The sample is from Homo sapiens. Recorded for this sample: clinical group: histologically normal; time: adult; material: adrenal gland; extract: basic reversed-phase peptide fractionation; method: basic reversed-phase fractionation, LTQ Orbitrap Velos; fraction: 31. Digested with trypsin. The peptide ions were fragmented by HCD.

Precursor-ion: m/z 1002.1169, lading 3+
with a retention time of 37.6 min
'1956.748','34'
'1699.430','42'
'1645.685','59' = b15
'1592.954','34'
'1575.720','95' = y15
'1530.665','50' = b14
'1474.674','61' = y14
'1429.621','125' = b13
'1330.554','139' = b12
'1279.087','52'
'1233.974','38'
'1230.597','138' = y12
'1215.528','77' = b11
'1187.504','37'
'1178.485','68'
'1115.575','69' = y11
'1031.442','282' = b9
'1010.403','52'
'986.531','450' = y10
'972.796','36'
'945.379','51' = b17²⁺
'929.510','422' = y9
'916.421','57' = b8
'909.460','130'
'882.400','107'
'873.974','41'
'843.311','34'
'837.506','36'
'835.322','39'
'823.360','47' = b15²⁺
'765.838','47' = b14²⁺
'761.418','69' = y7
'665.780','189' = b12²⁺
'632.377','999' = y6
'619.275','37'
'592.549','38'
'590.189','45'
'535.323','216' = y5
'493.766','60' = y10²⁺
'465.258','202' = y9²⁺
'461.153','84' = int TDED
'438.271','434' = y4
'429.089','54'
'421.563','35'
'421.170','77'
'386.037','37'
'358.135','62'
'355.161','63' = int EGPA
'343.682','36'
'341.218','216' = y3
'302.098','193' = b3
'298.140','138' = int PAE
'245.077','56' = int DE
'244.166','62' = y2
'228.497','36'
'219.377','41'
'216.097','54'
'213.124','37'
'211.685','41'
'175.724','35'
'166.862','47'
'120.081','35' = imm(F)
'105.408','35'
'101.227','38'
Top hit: ADDFPVRDDPSDVTDEDEGPAEPPPPPK, probability 99%
PTMs: none | Chemical formula: C129H190N32O51 | Mass error: +1.0 ppm | Explained intensity: 77% | Residues whose order the peaks leave open: A1-D3, F4-D8, P10-S11, P20-A21, P27-K28